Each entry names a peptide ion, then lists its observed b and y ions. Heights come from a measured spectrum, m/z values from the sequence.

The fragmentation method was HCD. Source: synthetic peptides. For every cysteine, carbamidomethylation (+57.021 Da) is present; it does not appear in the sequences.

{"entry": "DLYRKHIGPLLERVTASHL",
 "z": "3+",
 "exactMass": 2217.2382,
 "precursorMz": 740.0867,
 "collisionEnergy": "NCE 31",
 "mzs": [132.102, 229.118, 269.161, 356.193, 407.222, 427.230, 463.764, 492.275, 528.278, 548.283, 597.343, 618.359, 646.870, 653.885, 676.378, 703.412, 718.406, 771.941, 796.457, 813.437, 896.515, 912.490, 926.521, 932.034, 975.550, 983.542, 995.571, 1025.574, 1044.079, 1138.658, 1235.711, 1292.732],
 "intensities": [10.9, 7.8, 56.9, 13.4, 7.2, 3.7, 20.3, 12.9, 4.6, 8.5, 13.5, 17.1, 18.1, 10.4, 14.7, 13.1, 11.4, 9.2, 10.5, 19.9, 8.6, 11.8, 10.0, 22.0, 100.0, 8.5, 5.4, 8.0, 17.7, 5.4, 6.7, 9.0],
 "assignment": ["y1", "b2", "y2", "y3", "b6(2+)", "y4", "b7(2+)", "b8(2+)", "y5", "b4", "b10(2+)", "y11(2+)", "y12(2+)", "b11(2+)", "b5", "y13(2+)", "b12(2+)", "y14(2+)", "b13(2+)", "b6", "b15(2+)", "y8", "b7", "b16(2+)", "b17(2+)", "b8", "y17(2+)", "y9", "b18(2+)", "y10", "y11", "y12"]}

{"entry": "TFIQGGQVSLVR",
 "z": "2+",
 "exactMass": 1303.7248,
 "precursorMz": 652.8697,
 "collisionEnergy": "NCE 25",
 "mzs": [175.119, 249.123, 274.187, 362.207, 387.271, 472.270, 474.303, 490.266, 528.812, 547.287, 573.372, 602.346, 604.309, 701.430, 732.367, 758.452, 815.473, 831.436, 918.468, 943.532, 1031.552, 1056.616, 1130.620],
 "intensities": [7.2, 83.9, 4.7, 23.1, 4.3, 18.0, 17.4, 9.0, 51.8, 3.4, 10.0, 3.6, 1.1, 5.3, 2.1, 17.5, 100.0, 3.6, 0.7, 75.9, 0.3, 29.2, 0.9],
 "assignment": ["y1", "b2", "y2", "b3", "y3", "y9(2+)", "y4", "b4", "y10(2+)", "b5", "y5", "y11(2+)", "b6", "y6", "b7", "y7", "y8", "b8", "b9", "y9", "b10", "y10", "b11"]}

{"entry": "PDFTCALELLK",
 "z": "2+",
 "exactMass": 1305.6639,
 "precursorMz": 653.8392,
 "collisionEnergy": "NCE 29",
 "mzs": [147.113, 213.087, 260.197, 360.155, 373.281, 461.203, 502.324, 686.445, 846.475, 947.523, 1047.482, 1094.591, 1209.618],
 "intensities": [57.4, 100.0, 31.8, 30.9, 16.2, 18.5, 11.0, 21.6, 45.9, 54.9, 15.4, 54.3, 41.3],
 "assignment": ["y1", "b2", "y2", "b3", "y3", "b4", "y4", "y6", "y7", "y8", "b9", "y9", "y10"]}

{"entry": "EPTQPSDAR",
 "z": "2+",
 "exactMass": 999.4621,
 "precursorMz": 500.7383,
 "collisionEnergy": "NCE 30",
 "mzs": [175.119, 246.156, 273.138, 361.183, 436.217, 448.215, 545.268, 673.326, 774.374],
 "intensities": [2.3, 14.3, 1.8, 1.4, 3.4, 5.8, 100.0, 4.8, 9.7],
 "assignment": ["y1", "y2", "y5(2+)", "y3", "y8(2+)", "y4", "y5", "y6", "y7"]}

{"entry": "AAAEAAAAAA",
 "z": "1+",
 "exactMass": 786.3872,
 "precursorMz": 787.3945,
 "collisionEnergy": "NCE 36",
 "mzs": [143.081, 161.092, 214.119, 343.161, 414.198, 485.235, 556.273, 627.310],
 "intensities": [53.0, 8.8, 100.0, 82.3, 80.5, 90.2, 38.5, 6.7],
 "assignment": ["b2", "y2", "b3", "b4", "b5", "b6", "b7", "b8"]}

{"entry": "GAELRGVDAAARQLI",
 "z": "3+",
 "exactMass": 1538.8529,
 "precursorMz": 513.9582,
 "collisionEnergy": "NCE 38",
 "mzs": [129.066, 132.102, 245.186, 258.108, 336.214, 371.193, 373.245, 399.709, 435.227, 470.746, 527.294, 529.346, 584.315, 585.341, 600.383, 641.883, 648.344, 671.420, 683.383, 704.886, 706.404, 741.923, 742.457, 798.410, 857.484, 869.448, 940.485, 956.552, 1011.522, 1013.574],
 "intensities": [50.7, 41.7, 9.1, 16.4, 1.0, 3.8, 2.1, 2.3, 3.5, 1.3, 11.3, 23.2, 100.0, 32.3, 98.4, 68.2, 63.8, 71.5, 16.4, 12.9, 87.6, 1.6, 46.7, 74.8, 25.1, 23.1, 5.2, 1.1, 2.3, 7.1],
 "assignment": ["b2", "y1", "y2", "b3", "y6(2+)", "b4", "y3", "b8(2+)", "b9(2+)", "b10(2+)", "b5", "y4", "b6", "y11(2+)", "y5", "y12(2+)", "b13(2+)", "y6", "b7", "b14(2+)", "y13(2+)", "y14(2+)", "y7", "b8", "y8", "b9", "b10", "y9", "b11", "y10"]}

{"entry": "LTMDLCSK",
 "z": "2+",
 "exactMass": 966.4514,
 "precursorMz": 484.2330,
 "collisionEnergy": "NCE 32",
 "mzs": [147.113, 215.139, 234.145, 394.175, 507.260, 622.286, 753.327, 854.375],
 "intensities": [9.8, 33.4, 18.1, 42.5, 36.9, 57.0, 100.0, 70.8],
 "assignment": ["y1", "b2", "y2", "y3", "y4", "y5", "y6", "y7"]}